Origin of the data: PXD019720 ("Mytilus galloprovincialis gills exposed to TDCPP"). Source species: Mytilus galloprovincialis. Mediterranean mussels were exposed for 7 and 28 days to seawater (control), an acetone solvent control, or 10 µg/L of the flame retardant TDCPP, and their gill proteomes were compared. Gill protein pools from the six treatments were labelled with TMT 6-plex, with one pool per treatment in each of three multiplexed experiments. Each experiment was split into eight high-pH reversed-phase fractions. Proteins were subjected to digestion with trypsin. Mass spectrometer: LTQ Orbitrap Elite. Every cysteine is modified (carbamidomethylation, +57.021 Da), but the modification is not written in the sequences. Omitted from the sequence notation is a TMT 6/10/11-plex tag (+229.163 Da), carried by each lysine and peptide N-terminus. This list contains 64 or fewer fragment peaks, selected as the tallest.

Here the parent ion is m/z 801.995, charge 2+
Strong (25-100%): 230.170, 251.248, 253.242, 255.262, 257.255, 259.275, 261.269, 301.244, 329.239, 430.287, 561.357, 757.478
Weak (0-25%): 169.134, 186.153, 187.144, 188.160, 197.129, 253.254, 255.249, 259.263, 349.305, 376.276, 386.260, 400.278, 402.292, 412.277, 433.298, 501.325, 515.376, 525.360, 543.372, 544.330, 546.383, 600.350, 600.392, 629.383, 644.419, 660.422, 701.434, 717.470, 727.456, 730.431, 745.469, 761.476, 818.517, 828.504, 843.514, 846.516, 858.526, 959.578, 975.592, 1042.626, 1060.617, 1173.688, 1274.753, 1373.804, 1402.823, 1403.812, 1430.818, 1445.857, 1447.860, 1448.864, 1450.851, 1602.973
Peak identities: y1 = 376.276 | y2 = 433.298 | y3 = 561.357 | y4 = 660.422 | y5 = 757.478 | y6 = 858.526 | y7 = 959.578 | y8 = 1060.617 | y10 = 1274.753 | b1 = 329.239 | b2 = 430.287 | b3 = 543.372 | b4 = 644.419 | b5 = 745.469 | b6 = 846.516 | y3-NH3 = 544.330 | b2-H2O = 412.277 | b3-H2O = 525.360 | b5-H2O = 727.456 | b6-H2O = 828.504 | a1 = 301.244 | a2 = 402.292 | a3 = 515.376 | a5 = 717.470 | a6 = 818.517 | intact tag = 230.170
Candidate: VTITTTPVQGK (confidence 99%)
Molecular formula: C66[13C]8H129N15[15N]2O21 | Monoisotopic mass: 1601.9758 Da | Intensity explained: 44% | Protein: Hemicentin (MGAL_10B052986, A0A8B6GHQ6) | Measured neutral mass: 1601.975 Da